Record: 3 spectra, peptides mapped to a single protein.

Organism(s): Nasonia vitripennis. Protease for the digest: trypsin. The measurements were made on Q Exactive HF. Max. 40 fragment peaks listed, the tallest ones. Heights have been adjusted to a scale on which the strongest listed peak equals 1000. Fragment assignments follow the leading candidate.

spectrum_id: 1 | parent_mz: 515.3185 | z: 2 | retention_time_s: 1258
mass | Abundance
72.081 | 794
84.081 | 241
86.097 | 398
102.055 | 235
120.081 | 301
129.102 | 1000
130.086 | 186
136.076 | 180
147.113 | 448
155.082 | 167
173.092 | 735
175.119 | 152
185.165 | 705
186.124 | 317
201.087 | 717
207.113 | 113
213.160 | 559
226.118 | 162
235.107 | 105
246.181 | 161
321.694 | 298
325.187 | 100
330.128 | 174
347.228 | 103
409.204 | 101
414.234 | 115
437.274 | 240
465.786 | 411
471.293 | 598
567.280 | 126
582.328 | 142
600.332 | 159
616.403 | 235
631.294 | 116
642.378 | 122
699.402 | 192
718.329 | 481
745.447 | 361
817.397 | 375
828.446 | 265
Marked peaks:
  72.08 immonium V
  84.08 immonium K-NH3
  86.10 immonium L/I
  102.06 immonium E
  129.10 a_2
  130.09 y_1-NH3
  147.11 y_1
  246.18 y_2
  347.23 y_3
  414.23 b_4
  437.27 y_8^2
  465.79 y_9^2
  616.40 y_6
  745.45 y_7
Peptide: VGKEGVITVK
Reliability: 99%
Not ruled out: -

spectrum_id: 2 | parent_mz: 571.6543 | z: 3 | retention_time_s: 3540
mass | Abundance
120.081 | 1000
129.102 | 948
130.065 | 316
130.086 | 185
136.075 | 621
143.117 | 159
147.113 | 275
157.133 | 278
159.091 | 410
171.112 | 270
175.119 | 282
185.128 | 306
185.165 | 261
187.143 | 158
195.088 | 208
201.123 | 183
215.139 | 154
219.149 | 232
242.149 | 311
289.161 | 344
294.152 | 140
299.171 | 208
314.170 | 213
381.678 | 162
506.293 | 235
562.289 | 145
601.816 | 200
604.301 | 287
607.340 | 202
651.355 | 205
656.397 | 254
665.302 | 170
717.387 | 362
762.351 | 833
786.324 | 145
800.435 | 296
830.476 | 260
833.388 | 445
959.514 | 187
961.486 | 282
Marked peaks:
  120.08 immonium F
  143.12 a_2
  171.11 b_2
  175.12 y_1
  242.15 internal VAA
  289.16 y_2
  299.17 internal GLQ
  381.68 y_7^2
  601.82 y_12^2
  651.36 y_13^2
  665.30 y_6
  762.35 y_7
  800.44 y_16^2
  833.39 y_8
  961.49 y_9
Peptide: IGLQVAAVKAPGFGDNR
Reliability: 99%
Not ruled out: -

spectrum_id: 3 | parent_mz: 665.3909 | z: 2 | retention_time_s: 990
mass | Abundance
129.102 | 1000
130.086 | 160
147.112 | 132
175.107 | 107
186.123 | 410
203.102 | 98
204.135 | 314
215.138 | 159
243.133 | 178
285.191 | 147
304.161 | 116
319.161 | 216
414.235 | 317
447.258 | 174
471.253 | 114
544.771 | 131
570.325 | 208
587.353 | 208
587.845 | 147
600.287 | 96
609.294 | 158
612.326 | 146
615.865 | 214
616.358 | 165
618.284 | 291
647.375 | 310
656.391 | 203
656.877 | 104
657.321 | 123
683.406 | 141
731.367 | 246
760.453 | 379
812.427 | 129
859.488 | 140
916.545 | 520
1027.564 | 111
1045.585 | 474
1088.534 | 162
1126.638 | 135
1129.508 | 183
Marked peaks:
  129.10 a_2
  130.09 y_1-NH3
  147.11 y_1
  186.12 y_2-H2O
  204.14 y_2
  215.14 internal IT
  285.19 b_3
  319.16 y_3
  414.24 b_4
  447.26 y_4
  471.25 b_5
  570.33 b_6
  587.35 y_11^2
  615.87 y_12^2
  647.38 y_6
  656.39 precursor-H2O^2
  656.88 precursor-NH3^2
  683.41 b_7
  760.45 y_7
  916.55 y_9
  1027.56 y_10-H2O
  1045.59 y_10
  1126.64 b_11
Peptide: VGKEGVITVKDGK
Reliability: 99%
Not ruled out: -

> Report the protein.
Heat shock protein 60 (100114031, A0A7M7G1E7).

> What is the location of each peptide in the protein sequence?
VGKEGVITVK (190-199), VGKEGVITVKDGK (190-202), IGLQVAAVKAPGFGDNR (290-306).

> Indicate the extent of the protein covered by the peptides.
Coverage: 30 of 572 residues, 5%.